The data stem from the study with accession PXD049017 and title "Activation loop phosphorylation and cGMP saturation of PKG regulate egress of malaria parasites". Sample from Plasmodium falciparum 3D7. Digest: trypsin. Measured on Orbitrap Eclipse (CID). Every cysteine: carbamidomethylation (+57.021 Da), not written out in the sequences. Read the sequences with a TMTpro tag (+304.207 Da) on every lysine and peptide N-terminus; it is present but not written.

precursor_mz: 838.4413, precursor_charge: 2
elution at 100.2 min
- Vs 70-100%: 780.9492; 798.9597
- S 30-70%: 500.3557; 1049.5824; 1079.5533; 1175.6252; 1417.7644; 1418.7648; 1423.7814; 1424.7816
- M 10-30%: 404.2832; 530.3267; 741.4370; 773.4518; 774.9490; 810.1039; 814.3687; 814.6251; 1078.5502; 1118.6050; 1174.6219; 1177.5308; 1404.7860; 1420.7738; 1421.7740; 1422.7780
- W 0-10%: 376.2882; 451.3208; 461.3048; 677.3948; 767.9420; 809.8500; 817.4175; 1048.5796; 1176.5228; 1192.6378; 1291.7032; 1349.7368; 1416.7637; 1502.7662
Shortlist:
1. VGS[+79.9663]FQGTDIVIR (prob. 0.99)
PTMs: phosphorylation on S3
Intensity explained: 21%
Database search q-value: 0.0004
Protein: Pyruvate kinase (PF3D7_0626800, C6KTA4)
Residues: 459-470
Organism: Plasmodium falciparum
Precursor neutral mass: 1674.868 Da
Order not shown by the fragments: F4-Q5, G6-D8, I9-R12
Labelled peaks: {"376.2882": "a1", "404.2832": "b1", "461.3048": "b2", "500.3557": "y4", "530.3267": "b3-H3PO4", "677.3948": "b4-H3PO4", "773.4518": "y7", "1048.5796": "y9", "1078.5502": "b8-H3PO4", "1174.6219": "y11-H3PO4", "1176.5228": "b8"}